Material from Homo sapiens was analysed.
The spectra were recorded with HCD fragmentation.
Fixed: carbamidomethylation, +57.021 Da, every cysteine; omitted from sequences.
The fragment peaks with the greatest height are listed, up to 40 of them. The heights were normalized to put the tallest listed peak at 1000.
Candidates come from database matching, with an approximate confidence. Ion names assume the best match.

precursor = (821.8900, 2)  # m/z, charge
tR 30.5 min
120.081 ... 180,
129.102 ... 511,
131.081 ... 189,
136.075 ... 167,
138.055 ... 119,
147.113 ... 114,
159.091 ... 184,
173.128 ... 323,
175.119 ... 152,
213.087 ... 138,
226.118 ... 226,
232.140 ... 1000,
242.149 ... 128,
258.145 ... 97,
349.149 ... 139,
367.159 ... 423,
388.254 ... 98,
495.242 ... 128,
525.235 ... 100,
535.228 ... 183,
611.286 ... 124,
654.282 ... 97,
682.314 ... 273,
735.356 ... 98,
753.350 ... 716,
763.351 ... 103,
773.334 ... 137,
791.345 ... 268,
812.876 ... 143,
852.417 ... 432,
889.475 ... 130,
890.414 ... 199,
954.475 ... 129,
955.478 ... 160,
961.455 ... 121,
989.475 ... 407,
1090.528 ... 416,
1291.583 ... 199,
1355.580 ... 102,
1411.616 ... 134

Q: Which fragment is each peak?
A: {"y2": 232.140, "y7": 753.350, "y8": 852.417, "b4": 367.159, "y10": 1090.528, "y9": 989.475, "y6": 682.314, "b7": 791.345, "b8": 890.414, "imm W": 159.091, "b5-H2O": 535.228, "imm Y": 136.075, "y1": 175.119, "parent-H2O++": 812.876, "b4-H2O": 349.149, "b7-H2O": 773.334, "b13": 1411.616, "internal VAA": 242.149, "y9++": 495.242, "y5": 611.286, "b9": 961.455, "a7": 763.351, "b6": 654.282}

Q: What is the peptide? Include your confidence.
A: [-17.0265]-QPGTWTHVAATYDGR, probability 90%

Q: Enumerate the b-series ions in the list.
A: b4, b6, b7, b8, b9 and b13.

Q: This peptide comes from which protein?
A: Pappalysin-2 (PAPPA2, Q9BXP8), residues 360 to 374.